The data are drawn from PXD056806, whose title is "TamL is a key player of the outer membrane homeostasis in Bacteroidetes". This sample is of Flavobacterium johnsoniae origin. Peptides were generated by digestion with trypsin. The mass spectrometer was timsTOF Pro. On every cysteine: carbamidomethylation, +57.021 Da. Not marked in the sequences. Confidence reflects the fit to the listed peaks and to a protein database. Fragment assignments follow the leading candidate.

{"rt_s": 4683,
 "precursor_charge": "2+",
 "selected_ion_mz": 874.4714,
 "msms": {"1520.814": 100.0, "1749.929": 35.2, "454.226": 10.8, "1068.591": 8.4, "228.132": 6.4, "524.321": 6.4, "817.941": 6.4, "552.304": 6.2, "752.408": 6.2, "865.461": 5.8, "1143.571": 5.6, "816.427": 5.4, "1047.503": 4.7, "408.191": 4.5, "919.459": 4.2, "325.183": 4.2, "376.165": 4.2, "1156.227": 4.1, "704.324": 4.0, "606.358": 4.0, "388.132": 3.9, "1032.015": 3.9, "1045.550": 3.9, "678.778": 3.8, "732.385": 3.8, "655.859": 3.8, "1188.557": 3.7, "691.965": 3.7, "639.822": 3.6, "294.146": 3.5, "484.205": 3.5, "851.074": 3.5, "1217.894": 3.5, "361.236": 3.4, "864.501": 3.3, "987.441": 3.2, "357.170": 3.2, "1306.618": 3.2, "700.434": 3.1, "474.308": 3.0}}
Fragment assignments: y6 at 700.43, y13 at 1520.81, b2 at 228.13, b3 at 325.18, b5 at 552.30, y13-NH3²⁺ at 752.41, prec-H2O²⁺ at 865.46, internal-PNIE at 454.23
Rank 1: NLPNIEFGYNLLVNK
Estimated probability: 0.90
Modified residues: none
Chemical formula: C81H126N20O23
Precursor error: -1.3 ppm
Cleavages seen: 4 of 14
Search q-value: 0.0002
Precursor neutral mass: 1746.928 Da
Order not fixed by the main ion series: N1-L2, N4-I5, E6-Y9, N10-K15